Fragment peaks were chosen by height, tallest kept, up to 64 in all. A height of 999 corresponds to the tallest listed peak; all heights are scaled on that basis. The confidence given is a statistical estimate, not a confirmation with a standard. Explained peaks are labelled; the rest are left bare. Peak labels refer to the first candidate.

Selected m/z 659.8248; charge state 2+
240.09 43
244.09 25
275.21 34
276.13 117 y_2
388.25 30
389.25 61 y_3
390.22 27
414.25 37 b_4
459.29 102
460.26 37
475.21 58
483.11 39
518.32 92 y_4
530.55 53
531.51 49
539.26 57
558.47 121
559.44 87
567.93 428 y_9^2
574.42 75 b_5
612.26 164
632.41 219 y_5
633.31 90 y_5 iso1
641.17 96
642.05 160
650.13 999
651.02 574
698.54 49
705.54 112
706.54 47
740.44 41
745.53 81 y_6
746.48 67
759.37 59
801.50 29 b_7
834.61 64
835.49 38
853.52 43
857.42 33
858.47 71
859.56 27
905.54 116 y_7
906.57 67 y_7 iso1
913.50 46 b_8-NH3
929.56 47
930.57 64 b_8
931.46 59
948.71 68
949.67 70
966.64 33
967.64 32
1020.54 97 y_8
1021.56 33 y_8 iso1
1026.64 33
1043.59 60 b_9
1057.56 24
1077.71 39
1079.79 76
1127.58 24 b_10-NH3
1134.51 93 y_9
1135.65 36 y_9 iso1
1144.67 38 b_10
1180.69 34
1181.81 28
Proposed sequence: ALNDC[Carbamidomethyl]LNEITR
Match probability: 99%
Modifications: carbamidomethylation on C5 | Molecular formula: C53H91N17O20S | Calculated mass: 1317.6347 Da | Precursor error: +0.3 ppm | Share of listed intensity explained: 33% | Bond coverage: 9 of 10 | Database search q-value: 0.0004

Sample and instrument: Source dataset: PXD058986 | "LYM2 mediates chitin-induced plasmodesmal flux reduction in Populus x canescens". Species of origin: Populus tremula x Populus alba. Experimental condition: strain: INRA 717-1B4; material: leaf; extract: chitin bead affinity pull-down, SDS-PAGE gel slice in-gel tryptic digest. Peptides were produced with trypsin as the protease. Spectra were acquired on LTQ Orbitrap Velos. The fragment scans are low resolution (about ±0.5 m/z).